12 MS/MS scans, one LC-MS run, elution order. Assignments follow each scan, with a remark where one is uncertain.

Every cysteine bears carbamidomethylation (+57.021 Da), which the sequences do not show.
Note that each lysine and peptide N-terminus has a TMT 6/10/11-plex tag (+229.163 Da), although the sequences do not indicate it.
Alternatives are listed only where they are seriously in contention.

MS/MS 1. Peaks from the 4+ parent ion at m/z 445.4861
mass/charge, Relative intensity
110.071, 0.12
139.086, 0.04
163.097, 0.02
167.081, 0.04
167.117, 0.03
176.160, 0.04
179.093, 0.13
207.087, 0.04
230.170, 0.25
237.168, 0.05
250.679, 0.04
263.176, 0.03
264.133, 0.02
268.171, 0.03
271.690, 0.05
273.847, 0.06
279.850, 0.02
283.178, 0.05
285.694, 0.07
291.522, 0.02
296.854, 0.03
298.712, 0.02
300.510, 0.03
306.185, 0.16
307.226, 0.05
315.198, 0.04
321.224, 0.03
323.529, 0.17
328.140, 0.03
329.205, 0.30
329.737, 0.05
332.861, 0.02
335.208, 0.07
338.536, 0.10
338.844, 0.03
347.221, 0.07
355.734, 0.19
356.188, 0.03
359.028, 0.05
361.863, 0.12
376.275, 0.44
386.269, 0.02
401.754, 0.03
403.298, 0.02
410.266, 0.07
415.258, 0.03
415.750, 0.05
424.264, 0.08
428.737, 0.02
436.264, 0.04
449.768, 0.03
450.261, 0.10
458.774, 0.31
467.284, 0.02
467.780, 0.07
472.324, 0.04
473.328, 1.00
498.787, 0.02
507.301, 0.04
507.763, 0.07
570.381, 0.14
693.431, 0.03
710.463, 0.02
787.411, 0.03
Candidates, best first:
1) RRVS[Phospho]HS[Phospho]PPPK	99%
Labelled peaks:
| m/z | ion |
|---|---|
| 376.275 | y1 |
| 473.328 | y2 |
| 237.168 | y2 2+ |
| 570.381 | y3 |
| 285.694 | y3 2+ |
| 386.269 | b1 |
| 271.690 | b2 2+ |
| 321.224 | b3 2+ |
| 263.176 | b2-NH3 2+ |
| 710.463 | b4-H3PO4 |
| 355.734 | b4-H3PO4 2+ |
| 424.264 | b5-H3PO4 2+ |
| 507.763 | b6-H3PO4 2+ |
| 110.071 | imm(H) |
| 230.170 | cleaved tag |

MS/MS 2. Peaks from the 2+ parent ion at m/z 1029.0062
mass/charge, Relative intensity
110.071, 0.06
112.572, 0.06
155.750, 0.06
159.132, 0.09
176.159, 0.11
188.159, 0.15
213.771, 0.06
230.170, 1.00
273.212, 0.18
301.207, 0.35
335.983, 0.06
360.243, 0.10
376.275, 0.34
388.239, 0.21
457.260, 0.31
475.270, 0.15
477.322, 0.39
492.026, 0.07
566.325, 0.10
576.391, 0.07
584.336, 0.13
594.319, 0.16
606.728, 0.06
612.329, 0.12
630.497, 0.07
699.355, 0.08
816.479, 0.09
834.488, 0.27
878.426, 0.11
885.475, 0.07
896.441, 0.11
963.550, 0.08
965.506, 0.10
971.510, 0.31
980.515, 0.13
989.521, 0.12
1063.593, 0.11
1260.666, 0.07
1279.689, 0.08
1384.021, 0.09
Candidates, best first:
1) ASSHSS[Phospho]QTQGGGSVTK	95%
Labelled peaks:
| m/z | ion |
|---|---|
| 376.275 | y1 |
| 477.322 | y2 |
| 576.391 | y3 |
| 834.488 | y7 |
| 1063.593 | y9 |
| 301.207 | b1 |
| 388.239 | b2 |
| 475.270 | b3 |
| 612.329 | b4 |
| 699.355 | b5 |
| 816.479 | y7-H2O |
| 1260.666 | y11-H3PO4 |
| 457.260 | b3-H2O |
| 594.319 | b4-H2O |
| 896.441 | b7-H3PO4 |
| 273.212 | a1 |
| 360.243 | a2 |
| 584.336 | a4 |
| 110.071 | imm(H) |
| 230.170 | cleaved tag |

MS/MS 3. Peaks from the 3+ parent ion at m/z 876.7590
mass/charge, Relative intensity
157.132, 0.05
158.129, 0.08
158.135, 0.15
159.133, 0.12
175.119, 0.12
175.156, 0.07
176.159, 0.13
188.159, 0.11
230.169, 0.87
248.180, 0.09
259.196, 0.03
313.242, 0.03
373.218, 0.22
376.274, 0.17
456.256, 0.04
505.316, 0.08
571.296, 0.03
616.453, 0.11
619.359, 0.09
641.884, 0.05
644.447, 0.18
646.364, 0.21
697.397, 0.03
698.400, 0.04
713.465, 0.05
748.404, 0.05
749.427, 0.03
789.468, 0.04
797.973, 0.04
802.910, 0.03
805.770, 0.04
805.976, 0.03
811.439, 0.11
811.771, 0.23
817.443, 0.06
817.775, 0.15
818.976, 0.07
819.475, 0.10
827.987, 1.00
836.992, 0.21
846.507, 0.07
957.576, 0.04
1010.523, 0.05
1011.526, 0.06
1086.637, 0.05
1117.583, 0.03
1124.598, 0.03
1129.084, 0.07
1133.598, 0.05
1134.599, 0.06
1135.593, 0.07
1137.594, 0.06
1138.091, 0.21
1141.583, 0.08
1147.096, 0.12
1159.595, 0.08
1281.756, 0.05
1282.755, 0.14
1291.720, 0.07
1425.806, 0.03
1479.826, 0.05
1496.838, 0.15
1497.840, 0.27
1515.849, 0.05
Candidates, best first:
1) GKS[Phospho]DS[Phospho]EDGEKENEK	99%
Labelled peaks:
| m/z | ion |
|---|---|
| 376.274 | y1 |
| 505.316 | y2 |
| 619.359 | y3 |
| 748.404 | y4 |
| 1291.720 | y7 |
| 646.364 | y7 2+ |
| 644.447 | b2 |
| 811.439 | b3 |
| 802.910 | y10-H3PO4 2+ |
| 713.465 | b3-H3PO4 |
| 259.196 | a1 |
| 616.453 | a2 |
| 230.169 | cleaved tag |

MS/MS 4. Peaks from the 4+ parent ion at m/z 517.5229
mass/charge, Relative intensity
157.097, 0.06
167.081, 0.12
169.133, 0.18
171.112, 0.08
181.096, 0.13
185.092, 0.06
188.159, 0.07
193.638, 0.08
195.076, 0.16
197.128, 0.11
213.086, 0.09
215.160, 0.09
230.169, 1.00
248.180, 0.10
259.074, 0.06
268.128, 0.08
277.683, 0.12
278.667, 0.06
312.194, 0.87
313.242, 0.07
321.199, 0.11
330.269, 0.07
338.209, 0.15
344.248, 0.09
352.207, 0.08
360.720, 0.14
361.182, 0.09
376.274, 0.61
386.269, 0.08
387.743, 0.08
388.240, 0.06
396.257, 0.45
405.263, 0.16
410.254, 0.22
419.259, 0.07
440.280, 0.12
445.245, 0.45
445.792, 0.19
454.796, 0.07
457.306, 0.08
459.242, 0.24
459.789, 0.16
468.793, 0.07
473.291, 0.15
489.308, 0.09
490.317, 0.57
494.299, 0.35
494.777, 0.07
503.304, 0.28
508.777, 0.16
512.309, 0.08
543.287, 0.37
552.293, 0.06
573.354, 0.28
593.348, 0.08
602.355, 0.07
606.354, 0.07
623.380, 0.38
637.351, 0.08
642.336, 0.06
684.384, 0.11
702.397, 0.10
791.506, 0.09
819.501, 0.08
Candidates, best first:
1) RAPS[Phospho]PVVSPTEM[Oxidation]NK	99%
Labelled peaks:
| m/z | ion |
|---|---|
| 376.274 | y1 |
| 490.317 | y2 |
| 637.351 | y3 |
| 386.269 | b1 |
| 193.638 | b1 2+ |
| 457.306 | b2 |
| 277.683 | b3 2+ |
| 361.182 | b4 2+ |
| 459.242 | b6 2+ |
| 508.777 | b7 2+ |
| 552.293 | b8 2+ |
| 473.291 | y2-NH3 |
| 573.354 | y3-CH4SO |
| 702.397 | y4-CH4SO |
| 440.280 | b2-NH3 |
| 623.380 | b4-H3PO4 |
| 312.194 | b4-H3PO4 2+ |
| 360.720 | b5-H3PO4 2+ |
| 819.501 | b6-H3PO4 |
| 410.254 | b6-H3PO4 2+ |
| 459.789 | b7-H3PO4 2+ |
| 503.304 | b8-H3PO4 2+ |
| 543.287 | b8-H2O 2+ |
| 602.355 | b10-H3PO4 2+ |
| 642.336 | b10-H2O 2+ |
| 157.097 | SP-CO internal |
| 167.081 | SP-H2O internal |
| 169.133 | PV-CO internal |
| 185.092 | SP internal |
| 197.128 | PV internal |
| 230.169 | cleaved tag |

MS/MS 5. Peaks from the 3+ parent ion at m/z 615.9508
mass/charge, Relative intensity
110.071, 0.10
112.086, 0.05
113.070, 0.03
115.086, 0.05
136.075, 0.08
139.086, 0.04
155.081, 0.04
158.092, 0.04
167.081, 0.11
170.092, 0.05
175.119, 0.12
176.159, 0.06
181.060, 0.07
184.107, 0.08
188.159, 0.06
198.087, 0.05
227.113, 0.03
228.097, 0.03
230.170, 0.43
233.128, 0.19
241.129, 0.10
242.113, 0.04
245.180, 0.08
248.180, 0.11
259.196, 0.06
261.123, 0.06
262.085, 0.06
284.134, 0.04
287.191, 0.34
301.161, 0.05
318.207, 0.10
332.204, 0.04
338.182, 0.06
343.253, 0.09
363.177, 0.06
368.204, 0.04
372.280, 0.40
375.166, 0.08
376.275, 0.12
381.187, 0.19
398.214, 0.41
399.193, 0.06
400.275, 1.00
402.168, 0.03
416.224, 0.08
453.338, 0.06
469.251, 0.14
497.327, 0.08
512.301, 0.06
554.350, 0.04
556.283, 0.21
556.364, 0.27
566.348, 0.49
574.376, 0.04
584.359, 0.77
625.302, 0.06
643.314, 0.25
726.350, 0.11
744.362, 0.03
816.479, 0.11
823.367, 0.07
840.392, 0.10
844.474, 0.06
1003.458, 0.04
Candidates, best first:
1) GLPSPYNM[Oxidation]SSAPGS[Phospho]R	95%
Labelled peaks:
| m/z | ion |
|---|---|
| 175.119 | y1 |
| 287.191 | b1 |
| 400.275 | b2 |
| 497.327 | b3 |
| 584.359 | b4 |
| 844.474 | b6 |
| 158.092 | y1-NH3 |
| 301.161 | y3-H3PO4 |
| 398.214 | y4-H3PO4 |
| 469.251 | y5-H3PO4 |
| 556.283 | y6-H3PO4 |
| 643.314 | y7-H3PO4 |
| 566.348 | b4-H2O |
| 259.196 | a1 |
| 372.280 | a2 |
| 556.364 | a4 |
| 816.479 | a6 |
| 155.081 | PG internal |
| 233.128 | PY-CO internal |
| 261.123 | PY internal |
| 262.085 | NM[Oxidation] internal |
| 375.166 | PYN internal |
| 112.086 | imm(R-NH3) |
| 136.075 | imm(Y) |
| 230.170 | cleaved tag |

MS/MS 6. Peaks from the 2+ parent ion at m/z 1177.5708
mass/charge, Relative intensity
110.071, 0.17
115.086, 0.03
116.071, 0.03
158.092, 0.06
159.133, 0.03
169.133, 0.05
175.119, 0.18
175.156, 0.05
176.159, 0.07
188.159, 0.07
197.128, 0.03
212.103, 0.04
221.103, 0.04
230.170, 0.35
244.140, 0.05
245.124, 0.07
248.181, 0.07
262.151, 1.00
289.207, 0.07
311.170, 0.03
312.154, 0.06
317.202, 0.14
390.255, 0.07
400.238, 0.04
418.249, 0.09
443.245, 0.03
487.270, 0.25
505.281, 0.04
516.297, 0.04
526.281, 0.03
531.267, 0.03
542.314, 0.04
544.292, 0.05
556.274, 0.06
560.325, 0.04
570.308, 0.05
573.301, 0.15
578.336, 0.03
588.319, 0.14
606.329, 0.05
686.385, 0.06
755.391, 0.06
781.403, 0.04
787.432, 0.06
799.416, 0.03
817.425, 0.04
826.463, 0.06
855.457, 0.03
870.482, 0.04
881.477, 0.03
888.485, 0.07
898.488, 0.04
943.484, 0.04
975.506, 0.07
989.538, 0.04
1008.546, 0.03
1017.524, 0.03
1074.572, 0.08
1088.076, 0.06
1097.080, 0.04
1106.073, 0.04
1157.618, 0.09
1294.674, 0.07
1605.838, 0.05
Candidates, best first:
1) STST[Phospho]PNVHM[Oxidation]VSTTLPVDSR	95%
Labelled peaks:
| m/z | ion |
|---|---|
| 175.119 | y1 |
| 262.151 | y2 |
| 573.301 | y5 |
| 686.385 | y6 |
| 787.432 | y7 |
| 888.485 | y8 |
| 975.506 | y9 |
| 1074.572 | y10 |
| 317.202 | b1 |
| 418.249 | b2 |
| 505.281 | b3 |
| 158.092 | y1-NH3 |
| 244.140 | y2-H2O |
| 245.124 | y2-NH3 |
| 556.274 | y5-NH3 |
| 1157.618 | y11-CH4SO |
| 1294.674 | y12-CH4SO |
| 400.238 | b2-H2O |
| 487.270 | b3-H2O |
| 588.319 | b4-H3PO4 |
| 799.416 | b6-H3PO4 |
| 898.488 | b7-H3PO4 |
| 289.207 | a1 |
| 390.255 | a2 |
| 169.133 | PV-CO internal |
| 197.128 | PV internal |
| 212.103 | PN internal |
| 311.170 | PNV internal |
| 312.154 | PVD internal |
| 110.071 | imm(H) |
| 230.170 | cleaved tag |

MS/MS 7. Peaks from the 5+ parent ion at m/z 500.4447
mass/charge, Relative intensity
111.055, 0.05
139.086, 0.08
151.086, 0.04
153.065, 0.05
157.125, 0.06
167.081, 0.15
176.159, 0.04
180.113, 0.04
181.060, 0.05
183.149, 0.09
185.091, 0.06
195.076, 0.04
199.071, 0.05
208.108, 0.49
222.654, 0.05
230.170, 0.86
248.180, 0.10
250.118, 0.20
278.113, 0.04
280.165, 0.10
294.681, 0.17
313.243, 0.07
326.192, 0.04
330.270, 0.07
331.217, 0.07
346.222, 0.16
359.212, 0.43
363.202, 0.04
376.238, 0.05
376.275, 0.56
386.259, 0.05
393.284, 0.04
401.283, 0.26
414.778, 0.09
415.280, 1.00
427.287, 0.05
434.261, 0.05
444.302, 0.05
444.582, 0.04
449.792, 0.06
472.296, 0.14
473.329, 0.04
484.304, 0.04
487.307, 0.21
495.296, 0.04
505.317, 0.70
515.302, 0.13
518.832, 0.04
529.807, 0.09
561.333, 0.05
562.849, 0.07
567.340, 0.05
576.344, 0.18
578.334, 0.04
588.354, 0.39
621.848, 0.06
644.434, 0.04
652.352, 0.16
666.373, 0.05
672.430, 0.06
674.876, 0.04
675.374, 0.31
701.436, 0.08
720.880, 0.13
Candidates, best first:
1) EIKCS[Phospho]PSES[Phospho]PLM[Oxidation]EK	95%
Labelled peaks:
| m/z | ion |
|---|---|
| 376.275 | y1 |
| 505.317 | y2 |
| 652.352 | y3 |
| 359.212 | b1 |
| 472.296 | b2 |
| 415.280 | b3 2+ |
| 495.296 | b4 2+ |
| 487.307 | y2-H2O |
| 588.354 | y3-CH4SO |
| 701.436 | y4-CH4SO |
| 529.807 | b5-H3PO4 2+ |
| 578.334 | b6-H3PO4 2+ |
| 621.848 | b7-H3PO4 2+ |
| 331.217 | a1 |
| 444.302 | a2 |
| 230.170 | cleaved tag |

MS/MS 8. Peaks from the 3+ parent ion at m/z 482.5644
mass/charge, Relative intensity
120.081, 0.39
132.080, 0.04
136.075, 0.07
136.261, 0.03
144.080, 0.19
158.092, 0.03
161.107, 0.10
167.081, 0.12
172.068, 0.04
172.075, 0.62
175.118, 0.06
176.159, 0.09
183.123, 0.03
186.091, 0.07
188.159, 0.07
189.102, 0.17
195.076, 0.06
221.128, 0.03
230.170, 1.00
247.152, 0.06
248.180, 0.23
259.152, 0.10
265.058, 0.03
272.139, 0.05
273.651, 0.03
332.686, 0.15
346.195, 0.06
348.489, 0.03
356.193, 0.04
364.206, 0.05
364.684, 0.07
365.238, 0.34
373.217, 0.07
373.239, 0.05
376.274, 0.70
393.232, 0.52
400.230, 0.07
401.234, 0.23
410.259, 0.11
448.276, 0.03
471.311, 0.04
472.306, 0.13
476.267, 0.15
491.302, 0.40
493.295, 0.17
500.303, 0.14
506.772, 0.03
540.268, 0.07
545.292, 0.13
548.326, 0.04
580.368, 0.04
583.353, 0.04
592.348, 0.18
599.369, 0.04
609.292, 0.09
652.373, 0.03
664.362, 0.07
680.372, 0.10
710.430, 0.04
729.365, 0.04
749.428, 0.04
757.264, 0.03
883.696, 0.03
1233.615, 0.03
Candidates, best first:
1) YM[Oxidation]S[Phospho]FTDK	99%
Labelled peaks:
| m/z | ion |
|---|---|
| 376.274 | y1 |
| 491.302 | y2 |
| 592.348 | y3 |
| 393.232 | b1 |
| 540.268 | b2 |
| 476.267 | b2-CH4SO |
| 609.292 | b3-H3PO4 |
| 365.238 | a1 |
| 120.081 | imm(F) |
| 136.075 | imm(Y) |
| 230.170 | cleaved tag |

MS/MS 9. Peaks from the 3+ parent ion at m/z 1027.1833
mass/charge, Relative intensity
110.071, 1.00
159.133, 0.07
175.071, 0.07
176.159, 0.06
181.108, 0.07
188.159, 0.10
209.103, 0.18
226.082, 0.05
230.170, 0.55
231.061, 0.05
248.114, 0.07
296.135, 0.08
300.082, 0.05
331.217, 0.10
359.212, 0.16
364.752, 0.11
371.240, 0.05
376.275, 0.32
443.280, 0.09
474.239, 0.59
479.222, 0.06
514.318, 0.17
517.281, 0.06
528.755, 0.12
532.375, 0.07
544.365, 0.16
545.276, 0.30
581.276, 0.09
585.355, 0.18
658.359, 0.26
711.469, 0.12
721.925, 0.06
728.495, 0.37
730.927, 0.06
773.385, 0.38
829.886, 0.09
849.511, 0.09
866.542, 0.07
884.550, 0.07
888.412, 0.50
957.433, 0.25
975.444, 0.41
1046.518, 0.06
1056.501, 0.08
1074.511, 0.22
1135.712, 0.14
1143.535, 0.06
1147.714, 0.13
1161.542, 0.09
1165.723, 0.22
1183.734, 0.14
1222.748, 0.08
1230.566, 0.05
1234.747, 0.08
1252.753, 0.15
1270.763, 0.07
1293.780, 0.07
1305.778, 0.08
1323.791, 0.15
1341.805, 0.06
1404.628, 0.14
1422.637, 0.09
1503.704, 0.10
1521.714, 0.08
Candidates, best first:
1) EDALDDSVSSSSVHAS[Phospho]PLASSPVRK	55%
2) EDALDDSVSSSSVHASPLASS[Phospho]PVRK	40%
Labelled peaks for the leading candidate:
| m/z | ion |
|---|---|
| 376.275 | y1 |
| 532.375 | y2 |
| 728.495 | y4 |
| 364.752 | y4 2+ |
| 1183.734 | y9 |
| 359.212 | b1 |
| 474.239 | b2 |
| 545.276 | b3 |
| 658.359 | b4 |
| 773.385 | b5 |
| 888.412 | b6 |
| 975.444 | b7 |
| 1074.511 | b8 |
| 1161.542 | b9 |
| 1422.637 | b12 |
| 1521.714 | b13 |
| 829.886 | b14 2+ |
| 711.469 | y4-NH3 |
| 884.550 | y6-H2O |
| 1165.723 | y9-H2O |
| 1252.753 | y10-H3PO4 |
| 1323.791 | y11-H3PO4 |
| 730.927 | y12-H3PO4 2+ |
| 957.433 | b7-H2O |
| 1056.501 | b8-H2O |
| 1143.535 | b9-H2O |
| 1230.566 | b10-H2O |
| 1404.628 | b12-H2O |
| 1503.704 | b13-H2O |
| 331.217 | a1 |
| 517.281 | a3 |
| 1046.518 | a8 |
| 175.071 | SS internal |
| 181.108 | HA-CO internal |
| 209.103 | HA internal |
| 231.061 | DD internal |
| 110.071 | imm(H) |
| 230.170 | cleaved tag |

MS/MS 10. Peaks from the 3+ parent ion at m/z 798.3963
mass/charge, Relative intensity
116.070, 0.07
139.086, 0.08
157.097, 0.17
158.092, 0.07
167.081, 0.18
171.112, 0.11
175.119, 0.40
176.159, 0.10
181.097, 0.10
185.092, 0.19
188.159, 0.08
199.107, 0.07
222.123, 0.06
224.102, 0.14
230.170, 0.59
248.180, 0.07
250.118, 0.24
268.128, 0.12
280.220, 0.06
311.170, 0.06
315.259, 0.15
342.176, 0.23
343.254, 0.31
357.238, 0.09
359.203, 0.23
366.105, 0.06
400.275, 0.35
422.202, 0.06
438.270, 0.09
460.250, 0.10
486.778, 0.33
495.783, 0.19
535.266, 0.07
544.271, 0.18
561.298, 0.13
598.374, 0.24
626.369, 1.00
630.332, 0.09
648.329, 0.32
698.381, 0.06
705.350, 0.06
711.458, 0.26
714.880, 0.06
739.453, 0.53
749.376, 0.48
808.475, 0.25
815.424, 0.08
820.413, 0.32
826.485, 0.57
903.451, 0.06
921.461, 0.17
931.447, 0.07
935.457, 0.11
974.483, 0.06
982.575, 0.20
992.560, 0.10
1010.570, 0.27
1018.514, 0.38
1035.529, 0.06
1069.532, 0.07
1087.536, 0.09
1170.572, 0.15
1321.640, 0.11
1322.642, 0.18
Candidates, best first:
1) LGPELSPSPTS[Phospho]PTATSTTPSR	95%
Labelled peaks:
| m/z | ion |
|---|---|
| 175.119 | y1 |
| 359.203 | y3 |
| 460.250 | y4 |
| 561.298 | y5 |
| 648.329 | y6 |
| 749.376 | y7 |
| 820.413 | y8 |
| 921.461 | y9 |
| 1018.514 | y10 |
| 343.254 | b1 |
| 400.275 | b2 |
| 626.369 | b4 |
| 739.453 | b5 |
| 826.485 | b6 |
| 1010.570 | b8 |
| 158.092 | y1-NH3 |
| 342.176 | y3-NH3 |
| 544.271 | y5-NH3 |
| 903.451 | y9-H2O |
| 1087.536 | y11-H3PO4 |
| 808.475 | b6-H2O |
| 992.560 | b8-H2O |
| 315.259 | a1 |
| 598.374 | a4 |
| 711.458 | a5 |
| 982.575 | a8 |
| 157.097 | SP-CO internal |
| 167.081 | SP-H2O internal |
| 171.112 | PT-CO internal |
| 181.097 | PT-H2O internal |
| 185.092 | SP internal |
| 199.107 | PT internal |
| 366.105 | PTS[Phospho] internal |
| 230.170 | cleaved tag |

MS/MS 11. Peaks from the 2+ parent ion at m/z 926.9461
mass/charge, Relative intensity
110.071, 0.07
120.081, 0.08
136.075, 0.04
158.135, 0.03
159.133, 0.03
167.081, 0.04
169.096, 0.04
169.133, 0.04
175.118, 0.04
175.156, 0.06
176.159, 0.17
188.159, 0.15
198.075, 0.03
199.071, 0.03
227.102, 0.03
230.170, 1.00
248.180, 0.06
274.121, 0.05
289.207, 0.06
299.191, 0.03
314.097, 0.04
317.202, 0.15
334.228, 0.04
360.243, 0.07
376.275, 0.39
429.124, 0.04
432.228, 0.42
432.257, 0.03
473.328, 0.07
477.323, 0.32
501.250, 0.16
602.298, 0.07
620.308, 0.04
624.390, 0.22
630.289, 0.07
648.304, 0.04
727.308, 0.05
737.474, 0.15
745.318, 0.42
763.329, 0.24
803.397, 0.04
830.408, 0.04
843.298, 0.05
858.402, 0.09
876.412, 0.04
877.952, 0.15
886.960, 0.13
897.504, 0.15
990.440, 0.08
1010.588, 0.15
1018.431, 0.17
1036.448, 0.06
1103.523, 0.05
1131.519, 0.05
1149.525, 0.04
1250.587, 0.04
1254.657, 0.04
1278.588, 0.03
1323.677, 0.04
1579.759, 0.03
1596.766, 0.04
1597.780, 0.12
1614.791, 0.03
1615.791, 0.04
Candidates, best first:
1) SDS[Phospho]EDICLFTK	99%
Labelled peaks:
| m/z | ion |
|---|---|
| 376.275 | y1 |
| 477.323 | y2 |
| 624.390 | y3 |
| 737.474 | y4 |
| 897.504 | y5 |
| 1010.588 | y6 |
| 1254.657 | y8 |
| 317.202 | b1 |
| 432.228 | b2 |
| 843.298 | b5 |
| 1323.677 | y9-H3PO4 |
| 501.250 | b3-H3PO4 |
| 630.289 | b4-H3PO4 |
| 745.318 | b5-H3PO4 |
| 858.402 | b6-H3PO4 |
| 1018.431 | b7-H3PO4 |
| 1131.519 | b8-H3PO4 |
| 1278.588 | b9-H3PO4 |
| 289.207 | a1 |
| 877.952 | prec-H3PO4 2+ |
| 274.121 | IC internal |
| 120.081 | imm(F) |
| 230.170 | cleaved tag |

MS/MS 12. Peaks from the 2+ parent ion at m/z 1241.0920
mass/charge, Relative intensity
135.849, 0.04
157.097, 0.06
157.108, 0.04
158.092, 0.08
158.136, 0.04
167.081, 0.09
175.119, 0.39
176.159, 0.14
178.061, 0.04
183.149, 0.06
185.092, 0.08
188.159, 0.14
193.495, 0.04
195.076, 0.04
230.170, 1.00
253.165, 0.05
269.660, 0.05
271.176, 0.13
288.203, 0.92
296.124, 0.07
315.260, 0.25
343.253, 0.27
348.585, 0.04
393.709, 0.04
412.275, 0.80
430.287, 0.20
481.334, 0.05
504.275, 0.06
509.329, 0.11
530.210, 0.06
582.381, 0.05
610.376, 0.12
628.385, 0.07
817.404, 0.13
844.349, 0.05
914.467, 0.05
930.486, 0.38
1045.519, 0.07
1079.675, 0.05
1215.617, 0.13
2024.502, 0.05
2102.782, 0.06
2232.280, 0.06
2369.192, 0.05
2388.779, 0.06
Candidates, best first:
1) LSPTPS[Phospho]MQDGLDLPSETDLR	80%
2) LSPT[Phospho]PSMQDGLDLPSETDLR	10%
3) LS[Phospho]PTPSMQDGLDLPSETDLR	10%
Labelled peaks for the leading candidate:
| m/z | ion |
|---|---|
| 175.119 | y1 |
| 288.203 | y2 |
| 504.275 | y4 |
| 817.404 | y7 |
| 930.486 | y8 |
| 1045.519 | y9 |
| 1215.617 | y11 |
| 343.253 | b1 |
| 430.287 | b2 |
| 628.385 | b4 |
| 157.108 | y1-H2O |
| 158.092 | y1-NH3 |
| 271.176 | y2-NH3 |
| 412.275 | b2-H2O |
| 509.329 | b3-H2O |
| 610.376 | b4-H2O |
| 315.260 | a1 |
| 157.097 | SP-CO internal |
| 167.081 | SP-H2O internal |
| 185.092 | SP internal |
| 530.210 | PSETD internal |
| 230.170 | cleaved tag |

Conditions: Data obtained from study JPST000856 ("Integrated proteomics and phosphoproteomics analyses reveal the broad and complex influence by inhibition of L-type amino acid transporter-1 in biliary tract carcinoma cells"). Source organism: Homo sapiens. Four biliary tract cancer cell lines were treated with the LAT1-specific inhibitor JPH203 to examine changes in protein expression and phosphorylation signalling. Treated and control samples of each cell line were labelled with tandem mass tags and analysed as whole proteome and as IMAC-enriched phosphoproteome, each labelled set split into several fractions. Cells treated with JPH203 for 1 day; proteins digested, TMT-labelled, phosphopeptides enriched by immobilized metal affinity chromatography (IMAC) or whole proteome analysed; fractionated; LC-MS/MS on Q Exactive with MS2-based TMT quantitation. Sample conditions: strain: KKU-100; material: biliary tract cancer cells; extract: IMAC phosphopeptide enrichment. The proteins underwent trypsin digestion. Recorded on Q Exactive.